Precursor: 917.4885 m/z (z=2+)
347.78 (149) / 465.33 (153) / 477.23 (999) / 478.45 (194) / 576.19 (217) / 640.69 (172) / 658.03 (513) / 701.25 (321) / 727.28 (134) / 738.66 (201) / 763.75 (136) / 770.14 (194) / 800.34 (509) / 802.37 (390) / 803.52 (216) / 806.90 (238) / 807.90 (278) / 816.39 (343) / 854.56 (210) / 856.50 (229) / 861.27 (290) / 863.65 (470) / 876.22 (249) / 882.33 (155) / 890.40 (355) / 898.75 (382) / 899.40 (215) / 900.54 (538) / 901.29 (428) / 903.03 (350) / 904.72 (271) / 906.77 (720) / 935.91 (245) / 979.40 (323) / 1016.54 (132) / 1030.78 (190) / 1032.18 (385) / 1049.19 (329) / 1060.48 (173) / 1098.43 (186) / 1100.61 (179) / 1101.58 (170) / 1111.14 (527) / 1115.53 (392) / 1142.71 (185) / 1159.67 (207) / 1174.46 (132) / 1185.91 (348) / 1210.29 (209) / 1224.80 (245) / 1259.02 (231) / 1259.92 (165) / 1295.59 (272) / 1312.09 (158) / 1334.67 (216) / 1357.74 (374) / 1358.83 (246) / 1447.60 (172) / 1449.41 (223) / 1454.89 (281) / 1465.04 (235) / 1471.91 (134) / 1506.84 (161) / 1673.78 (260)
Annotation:
477.23  y5
576.19  y6 +V
802.37  y8 +IL
1032.18  b9
1357.74  b12 +ILV
1471.91  b14 +GG
803.52  y8 13C
1358.83  b12 13C
Shortlist:
1. LSFNDVQEVILVGGSTR 99%
Modified residues: none | Elemental formula: C80H132N22O27 | Mass error: -0.4 ppm | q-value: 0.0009 | Measured neutral mass: 1832.962 Da | Order not shown by the fragments: L1-V9, S15-R17

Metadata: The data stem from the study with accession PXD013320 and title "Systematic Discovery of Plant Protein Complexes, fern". The biological source of the sample is Ceratopteris richardii. Sample conditions: run type: fraction series; material: frond extract; extract: native extract, size exclusion chromatography. The peptides come from proteins digested with trypsin. Spectra were acquired on Orbitrap Fusion. Fragments were measured at unit resolution, so match them within 0.5 m/z.